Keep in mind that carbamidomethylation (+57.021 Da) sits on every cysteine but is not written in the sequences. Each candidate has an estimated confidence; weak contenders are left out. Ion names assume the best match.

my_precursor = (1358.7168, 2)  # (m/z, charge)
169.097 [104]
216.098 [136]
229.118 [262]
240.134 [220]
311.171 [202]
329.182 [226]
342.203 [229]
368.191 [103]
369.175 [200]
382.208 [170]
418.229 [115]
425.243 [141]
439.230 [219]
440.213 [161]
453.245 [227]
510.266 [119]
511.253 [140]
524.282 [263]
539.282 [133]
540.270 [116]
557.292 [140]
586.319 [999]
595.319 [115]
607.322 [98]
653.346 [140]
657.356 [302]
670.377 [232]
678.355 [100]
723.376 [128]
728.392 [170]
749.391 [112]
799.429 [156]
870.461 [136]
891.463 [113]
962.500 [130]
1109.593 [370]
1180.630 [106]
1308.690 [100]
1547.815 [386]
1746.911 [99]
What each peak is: 169.097 is int AP, 216.098 is int TN, 229.118 is b2, 240.134 is int AAP, 311.171 is int AAPA, 329.182 is y3-H2O, 342.203 is b3, 368.191 is int PAAGA, 369.175 is int PAAE, 382.208 is int PAAAA, 418.229 is y4, 425.243 is b4-H2O, 439.230 is int PAAGAA, 440.213 is int PAAEA, 453.245 is int PAAAAA, 539.282 is b5-H2O, 540.270 is b5-NH3, 557.292 is b5, 586.319 is y6, 653.346 is b6-NH3, 657.356 is y7, 670.377 is b6, 728.392 is y8, 799.429 is y9, 870.461 is y10, 1109.593 is y13, 1180.630 is y14, 1308.690 is y16, 1547.815 is y19, 1746.911 is y22
Possible identities:
#1 DLITNIGSGVGAAPAAGAAPAAAAAAPAAEAK: 90%
Mods: none
Chemical formula: C117H194N34O40
Precursor error: -0.0 ppm
From protein: Large ribosomal subunit protein P1 (LOC118262991, Q8WQJ1)
Residues: 58-89
Species: Spodoptera frugiperda
Neutral mass: 2715.419 Da

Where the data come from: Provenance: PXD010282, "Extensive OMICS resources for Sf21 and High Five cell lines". The study covers Spodoptera frugiperda and Trichoplusia ni. Experimental condition: strain: Sf21; material: cells; extract: tryptic peptides, high pH reversed-phase prefractionated; method: MaxQuant Andromeda peak list, HCD FTMS. Proteins were proteolysed with trypsin. Note that fragments of known charge are reported as if singly charged.